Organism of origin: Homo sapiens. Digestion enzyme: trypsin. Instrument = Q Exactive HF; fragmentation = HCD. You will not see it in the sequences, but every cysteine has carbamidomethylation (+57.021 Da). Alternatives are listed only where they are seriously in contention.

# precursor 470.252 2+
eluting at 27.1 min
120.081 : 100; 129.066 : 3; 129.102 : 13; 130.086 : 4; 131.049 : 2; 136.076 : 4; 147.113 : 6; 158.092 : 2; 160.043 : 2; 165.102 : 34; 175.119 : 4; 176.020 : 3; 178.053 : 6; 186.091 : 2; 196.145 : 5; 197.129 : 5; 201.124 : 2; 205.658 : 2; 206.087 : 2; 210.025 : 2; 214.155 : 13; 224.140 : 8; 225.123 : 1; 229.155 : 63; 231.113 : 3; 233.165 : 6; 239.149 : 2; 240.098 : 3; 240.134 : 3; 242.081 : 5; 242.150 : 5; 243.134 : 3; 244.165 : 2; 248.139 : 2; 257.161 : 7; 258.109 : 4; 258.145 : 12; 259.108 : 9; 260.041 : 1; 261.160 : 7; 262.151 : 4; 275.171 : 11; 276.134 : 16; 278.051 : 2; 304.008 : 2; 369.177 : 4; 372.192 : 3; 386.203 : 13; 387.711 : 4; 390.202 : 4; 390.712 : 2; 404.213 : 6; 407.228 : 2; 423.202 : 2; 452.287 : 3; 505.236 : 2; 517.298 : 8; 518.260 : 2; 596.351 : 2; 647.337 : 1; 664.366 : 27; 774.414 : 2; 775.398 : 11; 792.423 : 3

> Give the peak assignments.
m/z 120.081: immonium F
m/z 129.102: y1-18
m/z 130.086: y1-17
m/z 147.113: y1
m/z 225.123: int. LE-18
m/z 233.165: int. FL-28
m/z 240.098: int. EQ-18
m/z 243.134: int. LE
m/z 248.139: a2
m/z 257.161: y2-18
m/z 258.109: int. EQ
m/z 258.145: y2-17
m/z 259.108: b2-17
m/z 261.160: int. FL
m/z 275.171: y2
m/z 276.134: b2
m/z 372.192: int. FLE-18
m/z 386.203: y3-18
m/z 387.711: y6-18(2+)
m/z 390.202: int. FLE
m/z 404.213: y3
m/z 423.202: b3
m/z 517.298: y4
m/z 518.260: int. QFLE
m/z 647.337: y5-17
m/z 664.366: y5
m/z 774.414: y6-18
m/z 775.398: y6-17
m/z 792.423: y6

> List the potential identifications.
{"FQFLEQK": "99%"}

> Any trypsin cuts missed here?
Missed sites: 0.

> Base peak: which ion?
You are looking at immonium F at m/z 120.081, which corresponds to the immonium ion of phenylalanine.